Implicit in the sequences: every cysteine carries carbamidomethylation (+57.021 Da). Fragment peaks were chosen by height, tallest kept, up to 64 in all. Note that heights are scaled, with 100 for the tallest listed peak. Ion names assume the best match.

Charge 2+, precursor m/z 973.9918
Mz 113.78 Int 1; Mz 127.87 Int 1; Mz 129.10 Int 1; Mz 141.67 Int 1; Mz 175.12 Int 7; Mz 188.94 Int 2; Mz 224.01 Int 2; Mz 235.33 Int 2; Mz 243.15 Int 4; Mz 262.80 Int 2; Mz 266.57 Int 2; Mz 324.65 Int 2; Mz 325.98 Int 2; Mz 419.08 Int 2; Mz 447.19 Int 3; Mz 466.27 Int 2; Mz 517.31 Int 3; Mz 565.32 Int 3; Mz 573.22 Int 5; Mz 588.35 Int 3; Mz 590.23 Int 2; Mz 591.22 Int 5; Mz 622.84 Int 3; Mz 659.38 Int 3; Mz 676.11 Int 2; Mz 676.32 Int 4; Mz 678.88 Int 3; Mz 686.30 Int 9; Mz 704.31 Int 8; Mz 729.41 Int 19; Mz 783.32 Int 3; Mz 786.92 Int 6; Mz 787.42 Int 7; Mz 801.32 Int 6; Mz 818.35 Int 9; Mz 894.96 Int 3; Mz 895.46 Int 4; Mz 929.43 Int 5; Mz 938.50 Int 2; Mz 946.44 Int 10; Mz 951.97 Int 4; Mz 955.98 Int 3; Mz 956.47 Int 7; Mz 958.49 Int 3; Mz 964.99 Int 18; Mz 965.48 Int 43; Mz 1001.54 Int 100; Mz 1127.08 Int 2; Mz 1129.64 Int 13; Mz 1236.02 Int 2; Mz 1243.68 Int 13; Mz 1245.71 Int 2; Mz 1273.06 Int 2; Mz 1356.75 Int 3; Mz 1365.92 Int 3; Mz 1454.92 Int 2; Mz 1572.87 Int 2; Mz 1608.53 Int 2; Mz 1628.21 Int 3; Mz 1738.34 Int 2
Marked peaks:
175.12  y1
517.31  y5
588.35  y6
659.38  y7
1001.54  y11
1129.64  y12
565.32  y12++
1243.68  y13
1356.75  y14
678.88  y14++
729.41  y15++
786.92  y16++
894.96  y18++
591.22  b6
704.31  b7
818.35  b8
946.44  b9
573.22  b6-H2O
686.30  b7-H2O
801.32  b8-NH3
929.43  b9-NH3
964.99  prec-H2O++
965.48  prec-NH3++
243.15  int. NK
787.42  y16++ isotope
895.46  y18++ isotope
Proposed peptides:
1. ASSEDTLNKPGSTAASGVVR: 0.99
Modifications: none | Molecular formula: C79H135N25O32 | Backbone bonds with an ion: 11 of 19

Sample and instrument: Sample conditions: run type: standard. The technique used to fragment the peptides was HCD. These are synthetic peptides, not a digest.